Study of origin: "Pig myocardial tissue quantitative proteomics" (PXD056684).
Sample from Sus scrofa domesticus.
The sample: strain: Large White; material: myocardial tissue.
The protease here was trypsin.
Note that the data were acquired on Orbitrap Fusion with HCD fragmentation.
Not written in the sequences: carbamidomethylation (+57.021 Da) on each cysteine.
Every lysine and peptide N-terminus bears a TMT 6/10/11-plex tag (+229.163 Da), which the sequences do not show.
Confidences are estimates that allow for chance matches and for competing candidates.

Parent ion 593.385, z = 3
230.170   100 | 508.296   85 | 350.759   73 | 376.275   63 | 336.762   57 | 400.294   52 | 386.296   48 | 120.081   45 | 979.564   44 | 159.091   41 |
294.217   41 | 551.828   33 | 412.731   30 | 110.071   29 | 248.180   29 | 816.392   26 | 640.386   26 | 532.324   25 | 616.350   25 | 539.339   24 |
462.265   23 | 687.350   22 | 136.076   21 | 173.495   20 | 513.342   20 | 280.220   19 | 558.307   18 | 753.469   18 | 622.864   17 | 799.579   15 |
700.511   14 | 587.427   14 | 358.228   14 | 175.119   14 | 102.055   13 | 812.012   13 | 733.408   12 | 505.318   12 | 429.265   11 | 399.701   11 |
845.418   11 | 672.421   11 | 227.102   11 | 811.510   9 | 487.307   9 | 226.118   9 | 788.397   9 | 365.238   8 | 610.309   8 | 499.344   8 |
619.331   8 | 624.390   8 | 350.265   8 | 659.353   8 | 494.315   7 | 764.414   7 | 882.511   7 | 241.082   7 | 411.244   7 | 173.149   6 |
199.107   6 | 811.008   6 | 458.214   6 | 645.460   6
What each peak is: 376.28 y1, 539.34 y2, 640.39 y3, 753.47 y4, 882.51 y5, 979.56 y6, 587.43 b1, 294.22 b1²⁺, 700.51 b2, 350.76 b2²⁺, 799.58 b3, 400.29 b3²⁺, 513.34 b5²⁺, 102.06 E immonium, 136.08 Y immonium, 230.17 tag ion
Possible sequences:
1. KLVPELTYK	99%
Formula: C76[13C]12H147N14[15N]3O20; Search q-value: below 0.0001; Residues whose order the peaks leave open: none